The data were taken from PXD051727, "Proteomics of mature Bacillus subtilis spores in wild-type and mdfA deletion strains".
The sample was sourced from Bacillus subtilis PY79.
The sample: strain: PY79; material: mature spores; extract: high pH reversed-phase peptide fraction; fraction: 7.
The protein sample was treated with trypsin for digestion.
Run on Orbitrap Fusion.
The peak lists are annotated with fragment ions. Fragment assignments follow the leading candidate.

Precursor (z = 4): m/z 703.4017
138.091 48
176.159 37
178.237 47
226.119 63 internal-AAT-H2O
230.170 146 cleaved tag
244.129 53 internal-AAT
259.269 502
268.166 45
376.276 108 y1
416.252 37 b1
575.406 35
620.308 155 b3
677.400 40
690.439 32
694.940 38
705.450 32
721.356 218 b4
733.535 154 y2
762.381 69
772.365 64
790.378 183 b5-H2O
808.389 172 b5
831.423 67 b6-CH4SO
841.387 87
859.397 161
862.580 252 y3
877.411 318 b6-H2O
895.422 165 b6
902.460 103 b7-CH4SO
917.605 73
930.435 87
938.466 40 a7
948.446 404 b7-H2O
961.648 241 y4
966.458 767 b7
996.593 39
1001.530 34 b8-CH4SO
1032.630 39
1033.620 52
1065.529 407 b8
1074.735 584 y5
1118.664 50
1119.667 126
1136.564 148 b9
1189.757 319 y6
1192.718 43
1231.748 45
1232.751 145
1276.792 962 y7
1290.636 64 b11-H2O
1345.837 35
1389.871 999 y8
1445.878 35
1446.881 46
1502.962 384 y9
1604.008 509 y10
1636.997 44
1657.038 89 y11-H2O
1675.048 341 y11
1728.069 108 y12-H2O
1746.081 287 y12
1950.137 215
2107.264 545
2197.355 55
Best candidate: (tmt)-WGM(ox)TSSAVAATLLSDLVEK(tmt)K(tmt) 99%
Modified residues: a TMT 6/10/11-plex tag on the N-terminus, oxidation on M3, a TMT 6/10/11-plex tag on K19 and a TMT 6/10/11-plex tag on K20
Elemental formula: C117[13C]12H215N26[15N]3O37S
Calculated monoisotopic mass: 2809.5868 Da
Precursor error: -3.2 ppm
Bonds covered: 18 of 19
Protein: Putative Rieske 2Fe-2S iron-sulfur protein YhfW (yhfW, O07622)
Position in protein: 364-383
Taxon: Bacillus subtilis
Observed mass: 2809.578 Da
Residues the ladder does not order: G2-M3